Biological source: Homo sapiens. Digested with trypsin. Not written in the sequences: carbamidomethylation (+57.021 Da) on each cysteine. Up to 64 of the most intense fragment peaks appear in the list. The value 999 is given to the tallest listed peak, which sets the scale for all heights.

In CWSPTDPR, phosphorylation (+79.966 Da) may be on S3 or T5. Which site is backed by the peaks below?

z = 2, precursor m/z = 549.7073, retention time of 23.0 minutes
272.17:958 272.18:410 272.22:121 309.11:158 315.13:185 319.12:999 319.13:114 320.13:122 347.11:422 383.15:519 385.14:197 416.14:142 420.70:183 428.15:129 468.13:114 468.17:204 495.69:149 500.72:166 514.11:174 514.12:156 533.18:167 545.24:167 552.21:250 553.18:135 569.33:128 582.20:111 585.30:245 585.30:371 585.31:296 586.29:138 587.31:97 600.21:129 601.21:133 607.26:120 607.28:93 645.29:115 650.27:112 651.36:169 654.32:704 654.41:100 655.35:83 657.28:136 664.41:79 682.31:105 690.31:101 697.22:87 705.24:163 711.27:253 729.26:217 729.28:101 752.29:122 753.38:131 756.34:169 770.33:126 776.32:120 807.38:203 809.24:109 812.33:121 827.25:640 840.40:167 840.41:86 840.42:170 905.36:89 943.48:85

The modification must be on S3, not on T5, to fit b3 at 514.12 and y5 at 585.30. So it is S3: CWS[Phospho]PTDPR.

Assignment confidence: 0.98
Ion assignments: y2 at 272.17; a2 at 319.13; b2 at 347.11; b3-H3PO4 at 416.14; y7-H3PO4²⁺ at 420.70; p-H3PO4²⁺ at 500.72; b3 at 514.12; y5 at 585.30; y6-H3PO4 at 654.32; b6-H3PO4 at 729.26; y6 at 752.29; b6-H2O at 809.24; b6 at 827.25; y7-H3PO4 at 840.40